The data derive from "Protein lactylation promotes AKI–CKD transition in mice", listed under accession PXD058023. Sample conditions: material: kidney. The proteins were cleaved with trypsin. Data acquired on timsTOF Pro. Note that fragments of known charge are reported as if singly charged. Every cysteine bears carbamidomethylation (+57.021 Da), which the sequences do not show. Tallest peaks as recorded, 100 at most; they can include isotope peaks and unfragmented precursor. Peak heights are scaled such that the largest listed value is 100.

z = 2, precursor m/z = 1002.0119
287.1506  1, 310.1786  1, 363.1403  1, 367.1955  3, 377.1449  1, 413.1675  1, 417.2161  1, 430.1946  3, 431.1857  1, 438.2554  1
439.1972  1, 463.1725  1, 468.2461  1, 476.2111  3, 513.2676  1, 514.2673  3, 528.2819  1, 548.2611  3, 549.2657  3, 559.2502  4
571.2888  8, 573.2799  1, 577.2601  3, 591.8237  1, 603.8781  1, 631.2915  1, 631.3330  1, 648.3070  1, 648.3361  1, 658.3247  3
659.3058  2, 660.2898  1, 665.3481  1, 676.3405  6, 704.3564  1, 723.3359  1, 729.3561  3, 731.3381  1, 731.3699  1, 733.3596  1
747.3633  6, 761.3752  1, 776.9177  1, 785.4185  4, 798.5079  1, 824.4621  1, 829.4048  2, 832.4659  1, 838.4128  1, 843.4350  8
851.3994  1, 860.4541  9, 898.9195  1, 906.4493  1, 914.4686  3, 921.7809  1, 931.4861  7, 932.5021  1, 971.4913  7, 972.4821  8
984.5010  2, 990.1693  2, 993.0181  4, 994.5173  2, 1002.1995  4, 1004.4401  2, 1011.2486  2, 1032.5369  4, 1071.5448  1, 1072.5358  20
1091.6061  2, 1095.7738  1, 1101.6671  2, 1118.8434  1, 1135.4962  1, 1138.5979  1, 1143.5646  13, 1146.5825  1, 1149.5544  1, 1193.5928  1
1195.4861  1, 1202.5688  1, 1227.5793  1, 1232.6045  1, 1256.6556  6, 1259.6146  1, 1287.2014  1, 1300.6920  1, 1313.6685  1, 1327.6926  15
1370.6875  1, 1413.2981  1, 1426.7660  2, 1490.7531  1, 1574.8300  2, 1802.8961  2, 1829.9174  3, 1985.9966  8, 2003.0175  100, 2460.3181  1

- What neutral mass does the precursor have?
  (m/z − 1.00728) × 2 = 2002.009 Da.

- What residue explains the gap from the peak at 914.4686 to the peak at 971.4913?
  The gap is 57.0227, which matches glycine (G), residue mass 57.0215.

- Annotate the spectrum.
  310.1786 is y2+, 367.1955 is y3+, 514.2673 is y4+, 571.2888 is y5+, 785.4185 is y6+, 914.4686 is y7+, 971.4913 is y8+, 1072.5358 is y9+, 1143.5646 is y10+, 1256.6556 is y11+, 1327.6926 is y12+, 1426.7660 is y13+, 1802.8961 is y16+, 430.1946 is b4+, 577.2601 is b5+, 676.3405 is b6+, 747.3633 is b7+, 860.4541 is b8+, 931.4861 is b9+, 1032.5369 is b10+, 413.1675 is b4-NH3+, 559.2502 is b5-H2O+, 658.3247 is b6-H2O+, 659.3058 is b6-NH3+, 729.3561 is b7-H2O+, 843.4350 is b8-NH3+, 1071.5448 is b11-H2O+, 838.4128 is b16-H2O++, 549.2657 is a5+, 648.3361 is a6+, 993.0181 is p-H2O++, 2003.0175 is p+, 377.1449 is int. DNF

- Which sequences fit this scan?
  TVDNFVALATGEK[+86.0368]GFGYK
Probability: 0.90